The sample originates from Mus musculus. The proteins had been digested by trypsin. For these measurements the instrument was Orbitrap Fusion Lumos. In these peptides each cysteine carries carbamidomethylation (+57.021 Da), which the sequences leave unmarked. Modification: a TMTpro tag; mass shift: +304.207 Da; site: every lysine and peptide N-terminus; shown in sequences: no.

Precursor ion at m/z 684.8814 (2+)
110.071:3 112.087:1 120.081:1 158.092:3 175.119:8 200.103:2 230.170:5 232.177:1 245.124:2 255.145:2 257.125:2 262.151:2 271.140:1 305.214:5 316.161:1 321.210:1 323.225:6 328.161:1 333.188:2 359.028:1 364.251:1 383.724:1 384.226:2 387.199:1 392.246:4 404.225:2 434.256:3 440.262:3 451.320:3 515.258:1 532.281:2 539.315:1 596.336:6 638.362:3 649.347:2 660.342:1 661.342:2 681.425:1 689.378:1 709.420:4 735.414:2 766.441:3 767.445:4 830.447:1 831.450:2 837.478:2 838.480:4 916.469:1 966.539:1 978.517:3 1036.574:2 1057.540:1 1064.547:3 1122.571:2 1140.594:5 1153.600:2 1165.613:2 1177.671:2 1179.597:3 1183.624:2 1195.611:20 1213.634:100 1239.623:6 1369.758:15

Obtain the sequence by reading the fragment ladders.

The precursor ion (m/z 684.8814, charge 2+) has a neutral mass of 1367.748 Da.

y series | from C-terminus | start H2O + H+ (19.018):
y1 175.119: +156.101 = R
y2 262.151: +87.032 = S
y3 333.188: +71.037 = A
y4 404.225: +71.037 = A
y5 532.281: +128.056 = Q
y 660.342: +128.061 = possibly Q, or A + G
y 830.447: +170.105 = possibly A + V, or G + L/I
The gap from the last y ion to the whole peptide (MH+) is 538.31, which corresponds to possibly A + Y, or F + S, or H + P, after taking off the terminal +304.21

The b-ion series, read from the N-terminus, with a start of 1.007 (one proton):
b1 392.246: +391.239 = S with the terminal +304.21
b2 539.315: +147.069 = F
b3 596.336: +57.021 = G
b4 709.420: +113.084 = L/I
b5 766.441: +57.021 = G
b6 837.478: +71.037 = A
b8 1036.574: +199.096 = possibly A + Q
What remains between the final b ion and the whole peptide (MH+, less water)? 314.17 = a gap, left open

The match is SFGLGAQAASR (calculated mass 1367.748 Da). The masses do not tell L from I, so that choice is not read from the ladders.

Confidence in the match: 99%
Explained peaks:
- imm R-NH3, 112.087
- imm F, 120.081
- y1-NH3, 158.092
- y1, 175.119
- y2-NH3, 245.124
- y2, 262.151
- tag ion, 305.214
- y3-NH3, 316.161
- y3, 333.188
- a1, 364.251
- y4-NH3, 387.199
- b1, 392.246
- y4, 404.225
- y5-NH3, 515.258
- y5, 532.281
- b2, 539.315
- b3, 596.336
- y7, 660.342
- a4, 681.425
- b4, 709.420
- b5, 766.441
- y9, 830.447
- b6, 837.478
- b8, 1036.574